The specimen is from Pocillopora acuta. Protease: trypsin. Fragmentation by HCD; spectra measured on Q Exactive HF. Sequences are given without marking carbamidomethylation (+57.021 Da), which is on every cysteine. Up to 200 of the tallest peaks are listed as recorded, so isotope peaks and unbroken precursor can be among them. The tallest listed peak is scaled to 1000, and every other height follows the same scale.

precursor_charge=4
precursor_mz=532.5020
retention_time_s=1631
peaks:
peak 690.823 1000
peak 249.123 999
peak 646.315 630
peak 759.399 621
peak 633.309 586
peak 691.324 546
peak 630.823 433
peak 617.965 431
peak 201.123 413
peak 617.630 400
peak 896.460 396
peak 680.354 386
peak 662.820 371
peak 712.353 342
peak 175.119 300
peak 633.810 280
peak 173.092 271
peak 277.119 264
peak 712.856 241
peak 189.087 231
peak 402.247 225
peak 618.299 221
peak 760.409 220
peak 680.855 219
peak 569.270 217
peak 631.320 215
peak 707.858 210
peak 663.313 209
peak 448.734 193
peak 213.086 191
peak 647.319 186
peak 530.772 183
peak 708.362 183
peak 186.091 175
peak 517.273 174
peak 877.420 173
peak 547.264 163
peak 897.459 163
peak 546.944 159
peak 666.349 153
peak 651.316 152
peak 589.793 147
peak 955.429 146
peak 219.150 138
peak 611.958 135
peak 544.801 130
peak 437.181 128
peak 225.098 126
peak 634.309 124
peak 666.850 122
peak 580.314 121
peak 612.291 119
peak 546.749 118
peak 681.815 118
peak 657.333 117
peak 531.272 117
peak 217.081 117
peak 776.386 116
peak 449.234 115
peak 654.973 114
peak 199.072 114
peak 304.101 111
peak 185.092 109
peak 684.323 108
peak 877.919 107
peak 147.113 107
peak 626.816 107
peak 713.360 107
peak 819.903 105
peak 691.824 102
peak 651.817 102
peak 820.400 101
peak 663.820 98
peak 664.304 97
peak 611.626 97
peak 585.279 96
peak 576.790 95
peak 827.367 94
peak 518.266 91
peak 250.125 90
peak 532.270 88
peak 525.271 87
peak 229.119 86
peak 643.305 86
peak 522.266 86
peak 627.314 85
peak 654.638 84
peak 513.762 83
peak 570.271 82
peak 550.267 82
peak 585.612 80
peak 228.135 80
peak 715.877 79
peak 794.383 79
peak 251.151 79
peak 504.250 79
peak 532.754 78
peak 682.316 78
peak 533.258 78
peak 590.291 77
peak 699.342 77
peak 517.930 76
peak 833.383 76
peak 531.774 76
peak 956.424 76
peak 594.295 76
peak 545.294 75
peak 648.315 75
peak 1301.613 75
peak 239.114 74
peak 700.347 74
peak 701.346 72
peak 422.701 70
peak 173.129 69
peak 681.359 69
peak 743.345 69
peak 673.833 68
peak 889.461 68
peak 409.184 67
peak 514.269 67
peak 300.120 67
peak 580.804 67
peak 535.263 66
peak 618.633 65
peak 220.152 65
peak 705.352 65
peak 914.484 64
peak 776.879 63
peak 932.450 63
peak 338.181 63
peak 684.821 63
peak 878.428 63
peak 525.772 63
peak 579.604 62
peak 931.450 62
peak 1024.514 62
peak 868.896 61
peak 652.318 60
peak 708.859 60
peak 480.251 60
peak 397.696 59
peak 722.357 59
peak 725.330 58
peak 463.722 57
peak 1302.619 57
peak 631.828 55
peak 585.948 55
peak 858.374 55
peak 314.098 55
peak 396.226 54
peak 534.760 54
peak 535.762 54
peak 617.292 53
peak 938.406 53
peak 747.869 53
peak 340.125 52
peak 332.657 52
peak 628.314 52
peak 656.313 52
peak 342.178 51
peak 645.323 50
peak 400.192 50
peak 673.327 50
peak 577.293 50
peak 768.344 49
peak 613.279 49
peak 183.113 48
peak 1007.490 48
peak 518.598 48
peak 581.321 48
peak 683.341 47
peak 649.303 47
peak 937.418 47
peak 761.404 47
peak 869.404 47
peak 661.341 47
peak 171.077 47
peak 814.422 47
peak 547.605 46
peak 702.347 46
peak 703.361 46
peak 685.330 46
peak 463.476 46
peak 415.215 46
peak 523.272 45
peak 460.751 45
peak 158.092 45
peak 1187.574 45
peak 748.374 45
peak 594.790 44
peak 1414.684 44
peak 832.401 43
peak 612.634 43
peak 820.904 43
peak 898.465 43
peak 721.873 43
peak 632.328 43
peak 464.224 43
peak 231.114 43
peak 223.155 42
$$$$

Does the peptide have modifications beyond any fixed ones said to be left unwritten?
Negative.

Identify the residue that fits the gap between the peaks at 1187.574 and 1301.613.
Here the gap is 114.039, a match for asparagine (N) with its residue mass of 114.043.

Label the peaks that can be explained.
175.119 -> y(1) +R; 402.247 -> y(3) +NI; 517.273 -> y(4) +D; 646.315 -> y(5) +E; 759.399 -> y(6) +L; 896.460 -> y(7) +H; 448.734 -> y(7) 2+; 1024.514 -> y(8) +Q; 342.178 -> y(8) 3+; 1187.574 -> y(9) +Y; 594.295 -> y(9) 2+; 1301.613 -> y(10) +N; 651.316 -> y(10) 2+; 707.858 -> y(11) 2+ +L; 776.386 -> y(12) 2+ +H; 517.930 -> y(12) 3+; 819.903 -> y(13) 2+ +S; 546.944 -> y(13) 3+; 877.420 -> y(14) 2+ +D; 585.279 -> y(14) 3+; 617.630 -> y(15) 3+ +P; 463.476 -> y(15) 4+; 277.119 -> b(2) +FE; 158.092 -> y(1)-NH3; 1007.490 -> y(8)-NH3; 504.250 -> y(8)-NH3 2+; 699.342 -> y(11)-NH3 2+; 868.896 -> y(14)-NH3 2+; 249.123 -> a(2); 300.120 -> int. PDS; 338.181 -> int. SHL; 340.125 -> int. DSH; 437.181 -> int. PDSH; 550.267 -> int. PDSHL; 664.304 -> int. PDSHLN; 250.125 -> a(2) iso1; 449.234 -> y(7) 2+ iso1; 518.266 -> y(12) 3+ iso1; 518.598 -> y(12) 3+ iso2; 585.612 -> y(14) 3+ iso1; 585.948 -> y(14) 3+ iso2; 617.965 -> y(15) 3+ iso1; 618.299 -> y(15) 3+ iso2; 618.633 -> y(15) 3+ iso3; 647.319 -> y(5) iso1; 651.817 -> y(10) 2+ iso1; 652.318 -> y(10) 2+ iso2; 708.362 -> y(11) 2+ iso1; 708.859 -> y(11) 2+ iso2; 760.409 -> y(6) iso1; 820.400 -> y(13) 2+ iso1; 820.904 -> y(13) 2+ iso2; 869.404 -> y(14)-NH3 2+ iso1; 877.919 -> y(14) 2+ iso1; 878.428 -> y(14) 2+ iso2; 897.459 -> y(7) iso1; 898.465 -> y(7) iso2; 1302.619 -> y(10) iso1

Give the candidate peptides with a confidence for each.
FEPDSHLNYQHLEDNIR
Assignment confidence: high, 99%